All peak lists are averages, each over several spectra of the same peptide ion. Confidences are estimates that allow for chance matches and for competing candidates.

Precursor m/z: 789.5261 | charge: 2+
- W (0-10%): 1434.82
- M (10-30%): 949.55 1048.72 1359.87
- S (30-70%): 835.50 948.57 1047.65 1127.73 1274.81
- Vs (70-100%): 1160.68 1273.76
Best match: [iTRAQ8plex]-LIVLDVGLK[iTRAQ8plex] [0.99]
Theoretical neutral mass: 1577.0377 Da; Protein: Thioredoxin-like protein CDSP32, chloroplastic (CDSP32, Q9SGS4); Residues: 209-217; Species: Arabidopsis thaliana; Order taken from the database: D5-L8
Identified fragments:
835.50 y(5)
948.57 y(6)
949.55 y(6) 13C
1047.65 y(7)
1048.72 y(7) 13C
1127.73 b(8)
1160.68 y(8)

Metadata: Sample origin: Arabidopsis thaliana. Note that fragmentation was by CID. Fragment masses are of low resolution, good to about 0.5 m/z.